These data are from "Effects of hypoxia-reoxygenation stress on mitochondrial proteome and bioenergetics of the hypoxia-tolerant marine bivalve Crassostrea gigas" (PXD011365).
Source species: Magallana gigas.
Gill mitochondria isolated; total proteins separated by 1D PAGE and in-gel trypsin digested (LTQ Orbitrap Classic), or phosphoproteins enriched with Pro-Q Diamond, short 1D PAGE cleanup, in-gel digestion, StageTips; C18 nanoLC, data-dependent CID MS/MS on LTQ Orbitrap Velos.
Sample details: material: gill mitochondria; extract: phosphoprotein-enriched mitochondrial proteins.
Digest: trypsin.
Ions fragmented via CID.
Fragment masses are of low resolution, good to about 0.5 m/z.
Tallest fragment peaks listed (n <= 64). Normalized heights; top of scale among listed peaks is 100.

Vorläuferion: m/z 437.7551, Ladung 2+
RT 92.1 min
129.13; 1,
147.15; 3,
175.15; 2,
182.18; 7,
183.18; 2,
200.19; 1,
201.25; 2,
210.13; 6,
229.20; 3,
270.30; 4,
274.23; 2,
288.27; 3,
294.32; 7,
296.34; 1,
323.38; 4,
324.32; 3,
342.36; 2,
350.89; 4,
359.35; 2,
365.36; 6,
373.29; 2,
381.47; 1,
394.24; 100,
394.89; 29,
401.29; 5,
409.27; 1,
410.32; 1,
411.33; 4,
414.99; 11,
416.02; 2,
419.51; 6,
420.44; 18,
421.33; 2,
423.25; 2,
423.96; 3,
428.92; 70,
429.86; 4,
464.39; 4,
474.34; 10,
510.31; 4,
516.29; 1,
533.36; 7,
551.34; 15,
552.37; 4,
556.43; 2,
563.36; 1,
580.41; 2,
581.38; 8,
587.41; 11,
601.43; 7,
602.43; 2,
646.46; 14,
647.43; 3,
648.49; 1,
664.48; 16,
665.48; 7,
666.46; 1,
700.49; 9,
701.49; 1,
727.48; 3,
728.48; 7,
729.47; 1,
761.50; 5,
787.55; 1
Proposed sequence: SSLLDAIR 0.99
Modified residues: none
Calculated mass: 873.4920 Da
Precursor error: +4.2 ppm
Matched intensity: 44%
Bond coverage: 3 of 7
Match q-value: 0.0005
Order taken from the database: S2-L4, A6-R8
Peak identities: 147.15 = a2; 359.35 = y3; 394.24 = y7 2+; 401.29 = b4; 428.92 = precursor-H2O 2+; 474.34 = y4; 516.29 = b5; 587.41 = y5 or b6; 700.49 = y6 or b7